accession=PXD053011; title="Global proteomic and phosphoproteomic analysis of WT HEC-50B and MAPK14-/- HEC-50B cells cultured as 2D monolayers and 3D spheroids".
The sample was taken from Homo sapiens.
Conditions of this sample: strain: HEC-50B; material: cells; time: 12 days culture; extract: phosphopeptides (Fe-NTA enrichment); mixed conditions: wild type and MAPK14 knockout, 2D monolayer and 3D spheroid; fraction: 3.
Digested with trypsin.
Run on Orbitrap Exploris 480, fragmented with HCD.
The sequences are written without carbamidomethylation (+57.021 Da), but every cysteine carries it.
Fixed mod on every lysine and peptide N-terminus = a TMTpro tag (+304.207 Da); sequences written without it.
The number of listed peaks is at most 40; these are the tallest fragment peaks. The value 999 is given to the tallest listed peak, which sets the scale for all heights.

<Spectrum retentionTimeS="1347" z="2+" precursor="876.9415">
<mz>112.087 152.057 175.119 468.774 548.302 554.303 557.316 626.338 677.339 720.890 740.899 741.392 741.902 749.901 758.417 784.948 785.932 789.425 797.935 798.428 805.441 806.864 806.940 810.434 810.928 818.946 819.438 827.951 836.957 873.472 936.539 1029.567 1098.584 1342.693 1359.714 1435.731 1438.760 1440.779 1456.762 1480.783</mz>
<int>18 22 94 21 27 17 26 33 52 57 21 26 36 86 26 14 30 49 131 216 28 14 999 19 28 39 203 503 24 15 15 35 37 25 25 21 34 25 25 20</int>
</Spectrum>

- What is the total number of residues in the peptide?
  It contains 11 residues.

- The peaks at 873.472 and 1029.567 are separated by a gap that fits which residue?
  gap=156.095; residue=arginine (R); residue mass=156.101

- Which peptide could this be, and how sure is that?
  NEEPVRS[Phospho]PERR
Confidence in the match: firm

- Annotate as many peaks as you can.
  immonium R-17 (112.087), y1 (175.119), b2 (548.302), y9-98^2 (554.303), y4 (557.316), y5-98 (626.338), b3 (677.339), b10-98^2 (740.899), precursor-98^2 (827.951), b5 (873.472), b6 (1029.567), b7-98 (1098.584), b10-98 (1480.783)

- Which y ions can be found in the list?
  y1 and y4.

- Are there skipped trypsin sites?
  Count: 2. Location: after R6 and R10.

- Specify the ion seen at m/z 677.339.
  m/z 677.339, ion b3, the first 3 residues (NEE), charge 1+.